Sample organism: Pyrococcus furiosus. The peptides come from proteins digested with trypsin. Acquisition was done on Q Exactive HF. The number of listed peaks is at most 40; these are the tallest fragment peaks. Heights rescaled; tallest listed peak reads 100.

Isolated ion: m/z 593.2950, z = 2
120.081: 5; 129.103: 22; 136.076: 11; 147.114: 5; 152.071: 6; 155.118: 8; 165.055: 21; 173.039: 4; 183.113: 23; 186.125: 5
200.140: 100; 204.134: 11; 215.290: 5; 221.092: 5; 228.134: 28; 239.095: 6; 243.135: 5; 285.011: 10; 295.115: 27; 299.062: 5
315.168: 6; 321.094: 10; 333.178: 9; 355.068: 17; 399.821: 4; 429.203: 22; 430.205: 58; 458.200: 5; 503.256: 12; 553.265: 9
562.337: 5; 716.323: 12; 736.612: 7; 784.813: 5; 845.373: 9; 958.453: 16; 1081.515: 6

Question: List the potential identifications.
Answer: NLIEYGYEGK (99%)

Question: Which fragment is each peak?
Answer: 200.140: a(2); 228.134: b(2); 129.103: y(1)-H2O; 958.453: y(8); 716.323: y(6); 136.076: imm(Y); 204.134: y(2); 845.373: y(7); 553.265: y(5); 333.178: y(3); 315.168: y(3)-H2O; 243.135: internal IE; 221.092: internal YG; 186.125: y(2)-H2O; 147.114: y(1)